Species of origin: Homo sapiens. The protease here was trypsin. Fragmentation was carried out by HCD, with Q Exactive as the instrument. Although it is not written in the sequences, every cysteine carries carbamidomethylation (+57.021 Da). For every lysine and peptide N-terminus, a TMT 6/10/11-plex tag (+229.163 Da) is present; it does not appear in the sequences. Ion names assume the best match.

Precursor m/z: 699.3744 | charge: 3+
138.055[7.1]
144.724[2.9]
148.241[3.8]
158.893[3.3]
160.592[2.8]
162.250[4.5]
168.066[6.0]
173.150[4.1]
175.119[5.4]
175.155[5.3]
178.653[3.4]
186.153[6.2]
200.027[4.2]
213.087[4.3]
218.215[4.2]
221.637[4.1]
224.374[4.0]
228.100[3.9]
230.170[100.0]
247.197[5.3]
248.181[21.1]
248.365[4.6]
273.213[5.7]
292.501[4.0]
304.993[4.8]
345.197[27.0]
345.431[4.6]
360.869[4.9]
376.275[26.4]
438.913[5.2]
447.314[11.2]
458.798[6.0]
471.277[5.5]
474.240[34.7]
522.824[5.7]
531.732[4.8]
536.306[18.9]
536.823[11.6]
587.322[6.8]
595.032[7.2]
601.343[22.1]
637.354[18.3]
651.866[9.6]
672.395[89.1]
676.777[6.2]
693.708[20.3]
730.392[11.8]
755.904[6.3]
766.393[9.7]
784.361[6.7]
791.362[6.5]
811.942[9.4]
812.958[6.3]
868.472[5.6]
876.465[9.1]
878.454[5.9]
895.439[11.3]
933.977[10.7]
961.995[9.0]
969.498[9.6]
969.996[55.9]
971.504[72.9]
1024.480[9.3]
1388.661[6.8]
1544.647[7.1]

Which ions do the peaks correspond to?
376.28 is y1 +K; 536.31 is y2 +C; 637.35 is y3 +T; 766.39 is y4 +E; 895.44 is y5 +E; 1024.48 is y6 +E; 811.94 is y9^2 +IKQ; 876.47 is y10^2 +E; 345.20 is b1 +D; 474.24 is b2 +E; 587.32 is b3 +I; 536.82 is b5^2 +KQ; 601.34 is b6^2 +E; 730.39 is b8^2 +EE; 230.17 is intact tag

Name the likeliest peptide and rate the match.
DEIKQEEETCK 0.99

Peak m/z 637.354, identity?
Identity of m/z 637.354: y3 - the last 3 residues (TCK), charge 1+.